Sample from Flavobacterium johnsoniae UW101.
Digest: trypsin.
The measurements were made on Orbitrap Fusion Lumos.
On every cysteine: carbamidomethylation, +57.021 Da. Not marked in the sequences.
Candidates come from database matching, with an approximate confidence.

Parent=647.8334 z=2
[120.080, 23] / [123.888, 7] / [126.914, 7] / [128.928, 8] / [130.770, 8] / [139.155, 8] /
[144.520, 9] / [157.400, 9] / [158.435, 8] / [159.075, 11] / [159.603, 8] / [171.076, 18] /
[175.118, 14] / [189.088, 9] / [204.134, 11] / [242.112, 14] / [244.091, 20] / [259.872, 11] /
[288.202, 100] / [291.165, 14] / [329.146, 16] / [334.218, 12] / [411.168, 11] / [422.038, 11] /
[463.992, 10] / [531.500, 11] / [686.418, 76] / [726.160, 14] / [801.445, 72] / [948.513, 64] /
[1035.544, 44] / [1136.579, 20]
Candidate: GTTSFDGLLDLR
Est. probability: 99%
Modifications: none
Monoisotopic mass: 1293.6565 Da
Explained intensity: 68%
Bonds covered: 7 of 11
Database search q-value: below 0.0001
Source protein: AsmA family protein (Fjoh_4317, A5FBT6)
Species: Flavobacterium johnsoniae
Neutral mass: 1293.652 Da
Order not shown by the fragments: G1-T2, G7-D10
Assigned peaks:
120.080 → immonium F
159.075 → b2
171.076 → internal TS-H2O
175.118 → y1
189.088 → internal TS
242.112 → b3-H2O
288.202 → y2
329.146 → b4-H2O
686.418 → y6
801.445 → y7
948.513 → y8
1035.544 → y9